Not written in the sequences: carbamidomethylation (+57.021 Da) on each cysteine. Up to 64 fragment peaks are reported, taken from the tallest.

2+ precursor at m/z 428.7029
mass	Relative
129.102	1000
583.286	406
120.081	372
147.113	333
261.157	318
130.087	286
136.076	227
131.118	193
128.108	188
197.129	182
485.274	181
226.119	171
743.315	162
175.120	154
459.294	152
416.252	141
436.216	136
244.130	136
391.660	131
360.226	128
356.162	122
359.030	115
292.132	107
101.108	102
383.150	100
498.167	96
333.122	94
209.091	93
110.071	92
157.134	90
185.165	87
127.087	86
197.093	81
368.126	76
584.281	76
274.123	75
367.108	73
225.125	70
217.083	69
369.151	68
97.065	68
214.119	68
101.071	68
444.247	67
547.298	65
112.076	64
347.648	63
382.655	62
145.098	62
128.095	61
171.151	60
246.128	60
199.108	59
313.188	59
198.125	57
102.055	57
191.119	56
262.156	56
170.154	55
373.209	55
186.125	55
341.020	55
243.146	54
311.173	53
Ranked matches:
1. LCFSSSR (0.95)
Formula: C35H57N11O12S
Calculated mass: 855.3909 Da
Mass error: +0.4 ppm
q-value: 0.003
Neutral mass: 855.391 Da
Fragment assignments: y5 (583.286), imm(F) (120.081), y6 (743.315), y1 (175.120), y4 (436.216), b2 (274.123), a2 (246.128)

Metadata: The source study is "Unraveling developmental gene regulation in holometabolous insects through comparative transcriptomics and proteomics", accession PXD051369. The sample was obtained from Bombyx mori. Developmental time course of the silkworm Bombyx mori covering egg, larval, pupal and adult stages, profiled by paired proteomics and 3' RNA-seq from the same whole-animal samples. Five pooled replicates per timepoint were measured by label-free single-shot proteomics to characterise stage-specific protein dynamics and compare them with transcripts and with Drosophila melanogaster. The sample: material: whole animal; time: pupa, day 3 post-pupation; stage: pupa. The peptides come from proteins digested with trypsin. The spectra come from Orbitrap Exploris 480, and fragmentation was by HCD.